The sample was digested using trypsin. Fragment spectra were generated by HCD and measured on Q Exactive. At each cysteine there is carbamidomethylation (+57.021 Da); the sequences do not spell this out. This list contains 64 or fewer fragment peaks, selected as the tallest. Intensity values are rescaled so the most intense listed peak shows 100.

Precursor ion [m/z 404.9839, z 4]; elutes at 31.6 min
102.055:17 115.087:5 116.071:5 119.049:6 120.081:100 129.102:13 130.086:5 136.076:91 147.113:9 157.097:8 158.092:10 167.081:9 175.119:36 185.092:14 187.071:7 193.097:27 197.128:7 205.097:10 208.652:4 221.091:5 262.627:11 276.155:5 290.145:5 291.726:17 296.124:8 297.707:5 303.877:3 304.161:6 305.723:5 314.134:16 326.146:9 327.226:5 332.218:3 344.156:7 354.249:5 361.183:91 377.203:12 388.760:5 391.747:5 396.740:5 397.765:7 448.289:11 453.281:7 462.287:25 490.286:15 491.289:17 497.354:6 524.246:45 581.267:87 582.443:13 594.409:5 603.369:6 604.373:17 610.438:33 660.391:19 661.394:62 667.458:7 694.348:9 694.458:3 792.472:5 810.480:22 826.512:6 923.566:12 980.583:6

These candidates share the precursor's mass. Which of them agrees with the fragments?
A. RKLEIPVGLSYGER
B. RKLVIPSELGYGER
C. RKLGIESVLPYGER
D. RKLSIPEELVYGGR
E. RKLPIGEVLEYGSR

Which one? B, RKLVIPSELGYGER.

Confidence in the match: very high
Peak annotations:
* 361.183 = y3
* 136.076 = Y immonium
* 581.267 = y5
* 524.246 = y4
* 175.119 = y1
* 610.438 = b5
* 193.097 = int GY-28
* 462.287 = b8^2
* 102.055 = E immonium
* 314.134 = int PSE
* 185.092 = int PS
* 582.443 = a5
* 923.566 = b8
* 262.627 = y4^2
* 158.092 = y1-17
* 167.081 = int PS-18
* 694.348 = y6
* 296.124 = int PSE-18
* 157.097 = int PS-28
* 453.281 = b8-18^2
* 344.156 = y3-17
* 397.765 = b7^2
* 187.071 = int GE
* 497.354 = b4
* 304.161 = y2
* 305.723 = b5^2
* 221.091 = int GY
* 388.760 = b7-18^2
* 354.249 = b6^2
Likely interfering peptide: FGILTEK (2+, m/z 404.23): y1 147.113, b2 205.097, y2 276.155, y3 377.203, y4 490.286, y5 603.369, y6 660.391